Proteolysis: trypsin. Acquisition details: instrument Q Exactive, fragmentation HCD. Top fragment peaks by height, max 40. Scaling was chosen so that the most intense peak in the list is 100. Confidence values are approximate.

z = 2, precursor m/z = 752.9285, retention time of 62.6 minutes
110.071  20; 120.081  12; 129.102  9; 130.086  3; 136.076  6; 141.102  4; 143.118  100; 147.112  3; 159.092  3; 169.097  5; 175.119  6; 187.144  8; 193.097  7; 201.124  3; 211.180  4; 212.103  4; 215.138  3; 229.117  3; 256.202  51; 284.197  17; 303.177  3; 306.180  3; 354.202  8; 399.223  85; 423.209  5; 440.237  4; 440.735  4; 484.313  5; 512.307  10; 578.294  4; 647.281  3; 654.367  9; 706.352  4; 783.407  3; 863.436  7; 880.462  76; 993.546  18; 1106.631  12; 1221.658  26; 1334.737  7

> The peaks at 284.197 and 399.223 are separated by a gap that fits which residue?
Observed 115.026, residue mass 115.027, matched to aspartate (D).

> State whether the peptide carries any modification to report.
Yes. Modification(s): carbamidomethylation on the N-terminus.

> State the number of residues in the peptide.
12 residues long.

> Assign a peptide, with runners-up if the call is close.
{"[Carbamidomethyl]-ILDIIPETLHQR": "85%"}

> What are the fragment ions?
175.12 y1
303.18 y2
440.24 y3
654.37 y5
783.41 y6
880.46 y7
440.74 y7++
993.55 y8
1106.63 y9
1221.66 y10
1334.74 y11
284.20 b2
399.22 b3
512.31 b4
423.21 y3-NH3
863.44 y7-NH3
143.12 a1
256.20 a2
484.31 a4
187.14 internal-TL-CO
201.12 internal-LD-CO
215.14 internal-TL
229.12 internal-LD
578.29 internal-PETLH
706.35 internal-PETLHQ
110.07 imm. H

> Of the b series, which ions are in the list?
b2, b3 and b4.